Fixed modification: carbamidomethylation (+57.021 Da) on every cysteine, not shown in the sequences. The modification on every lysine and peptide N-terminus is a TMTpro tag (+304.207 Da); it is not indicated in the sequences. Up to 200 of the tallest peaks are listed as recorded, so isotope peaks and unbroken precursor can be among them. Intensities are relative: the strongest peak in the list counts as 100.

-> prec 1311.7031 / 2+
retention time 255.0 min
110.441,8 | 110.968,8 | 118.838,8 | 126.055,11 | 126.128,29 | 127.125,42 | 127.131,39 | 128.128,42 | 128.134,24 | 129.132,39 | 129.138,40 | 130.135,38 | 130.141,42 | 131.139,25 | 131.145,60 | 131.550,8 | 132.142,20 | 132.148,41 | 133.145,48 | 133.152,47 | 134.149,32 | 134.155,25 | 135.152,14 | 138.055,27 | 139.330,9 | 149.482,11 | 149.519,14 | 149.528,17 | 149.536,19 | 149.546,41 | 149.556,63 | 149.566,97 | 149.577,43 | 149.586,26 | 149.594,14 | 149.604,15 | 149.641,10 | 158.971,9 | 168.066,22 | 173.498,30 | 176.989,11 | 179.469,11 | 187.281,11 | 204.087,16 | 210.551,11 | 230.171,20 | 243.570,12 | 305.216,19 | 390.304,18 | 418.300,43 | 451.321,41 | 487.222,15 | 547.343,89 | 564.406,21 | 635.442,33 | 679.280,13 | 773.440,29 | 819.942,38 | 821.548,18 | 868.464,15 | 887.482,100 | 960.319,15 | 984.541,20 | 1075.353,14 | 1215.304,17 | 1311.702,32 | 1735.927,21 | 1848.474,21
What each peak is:
451.32  y1
564.41  y2
635.44  y3
821.55  y5
819.94  y12++
1735.93  y13
868.46  y13++
418.30  b1
547.34  b2
773.44  b4
887.48  b5
984.54  b6
390.30  a1
1311.70  precursor++
487.22  int(PPYE)
305.22  whole tag
126.13  tag reporter
127.13  tag reporter
127.13  tag reporter
128.13  tag reporter
128.13  tag reporter
129.13  tag reporter
129.14  tag reporter
130.14  tag reporter
130.14  tag reporter
131.14  tag reporter
131.15  tag reporter
132.14  tag reporter
132.15  tag reporter
133.15  tag reporter
133.15  tag reporter
134.15  tag reporter
134.16  tag reporter
135.15  tag reporter
Candidate sequences:
* LEPENPPPYEEAMSVALK 99%
Mods: only the fixed ones; Chemical formula: C106[13C]14H190N22[15N]4O36S; Monoisotopic mass: 2621.3908 Da; Precursor mass error: +0.3 ppm; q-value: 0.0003; Taxon: Mus musculus; Neutral mass: 2621.392 Da

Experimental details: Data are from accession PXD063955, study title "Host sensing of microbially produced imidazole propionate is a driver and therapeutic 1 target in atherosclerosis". The sample was sourced from Mus musculus. The peptides result from digestion with trypsin. Mass spectrometer Orbitrap Fusion, fragmentation HCD.